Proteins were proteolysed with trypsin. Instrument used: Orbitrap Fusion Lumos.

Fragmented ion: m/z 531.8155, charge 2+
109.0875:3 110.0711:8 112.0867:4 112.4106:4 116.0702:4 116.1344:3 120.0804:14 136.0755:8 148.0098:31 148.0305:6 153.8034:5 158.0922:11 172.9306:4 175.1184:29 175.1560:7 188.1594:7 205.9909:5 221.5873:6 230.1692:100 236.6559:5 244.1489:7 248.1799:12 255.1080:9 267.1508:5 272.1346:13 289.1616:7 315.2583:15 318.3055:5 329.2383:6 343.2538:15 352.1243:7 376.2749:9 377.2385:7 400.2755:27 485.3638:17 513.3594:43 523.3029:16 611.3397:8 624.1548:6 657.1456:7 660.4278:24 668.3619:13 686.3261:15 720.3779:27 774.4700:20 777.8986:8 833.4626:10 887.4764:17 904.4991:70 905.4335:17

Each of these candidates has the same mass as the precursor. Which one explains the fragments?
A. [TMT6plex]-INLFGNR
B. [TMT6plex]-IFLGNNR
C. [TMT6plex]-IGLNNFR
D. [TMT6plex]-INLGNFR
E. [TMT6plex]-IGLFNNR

Choose E, [TMT6plex]-IGLFNNR.

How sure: 0.95
Marked peaks:
  112.0867 imm. R-NH3
  120.0804 imm. F
  158.0922 y1-NH3
  175.1184 y1
  230.1692 intact tag
  272.1346 y2-NH3
  289.1616 y2
  315.2583 a1
  343.2538 b1
  400.2755 b2
  485.3638 a3
  513.3594 b3
  523.3029 parent-NH3²⁺
  660.4278 b4
  720.3779 y6
  774.4700 b5